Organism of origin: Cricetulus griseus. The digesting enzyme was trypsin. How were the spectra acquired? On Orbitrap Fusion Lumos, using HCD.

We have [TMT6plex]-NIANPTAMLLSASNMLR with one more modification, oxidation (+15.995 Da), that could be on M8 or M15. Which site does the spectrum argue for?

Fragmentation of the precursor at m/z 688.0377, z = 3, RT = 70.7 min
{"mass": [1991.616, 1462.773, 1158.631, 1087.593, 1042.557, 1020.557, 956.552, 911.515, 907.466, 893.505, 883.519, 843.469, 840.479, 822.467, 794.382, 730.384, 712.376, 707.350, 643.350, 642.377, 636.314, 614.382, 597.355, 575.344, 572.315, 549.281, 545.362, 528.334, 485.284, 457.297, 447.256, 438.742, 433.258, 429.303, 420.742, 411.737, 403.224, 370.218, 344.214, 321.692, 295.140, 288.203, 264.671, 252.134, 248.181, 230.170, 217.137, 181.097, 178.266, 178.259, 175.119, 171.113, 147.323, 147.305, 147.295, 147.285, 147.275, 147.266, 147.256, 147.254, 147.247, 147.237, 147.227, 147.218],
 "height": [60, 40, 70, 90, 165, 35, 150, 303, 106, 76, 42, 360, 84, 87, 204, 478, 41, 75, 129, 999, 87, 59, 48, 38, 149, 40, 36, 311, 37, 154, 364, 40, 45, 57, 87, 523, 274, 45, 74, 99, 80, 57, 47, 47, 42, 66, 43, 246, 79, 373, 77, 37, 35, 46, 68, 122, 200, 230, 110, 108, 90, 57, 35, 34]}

Take y7 at 794.382, y8 at 907.466 and b8 at 1042.557: this evidence fits M15 and not M8. The peptide is [TMT6plex]-NIANPTAMLLSASNM[Oxidation]LR; the site is M15.

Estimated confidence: 99%
Peak annotations: y1 (175.12); whole tag (230.17); y2 (288.20); b1 (344.21); a2 (429.30); b2 (457.30); y4-64 (485.28); b3 (528.33); y4 (549.28); y5-64 (572.32); a4 (614.38); y5 (636.31); b4 (642.38); y6-64 (643.35); y6 (707.35); y7-64 (730.38); y7 (794.38); b6-18 (822.47); b6 (840.48); y8-64 (843.47); a7 (883.52); b7-18 (893.51); y8 (907.47); b7 (911.52); y9-64 (956.55); y9 (1020.56); b8 (1042.56); y10-64 (1087.59); y11-64 (1158.63)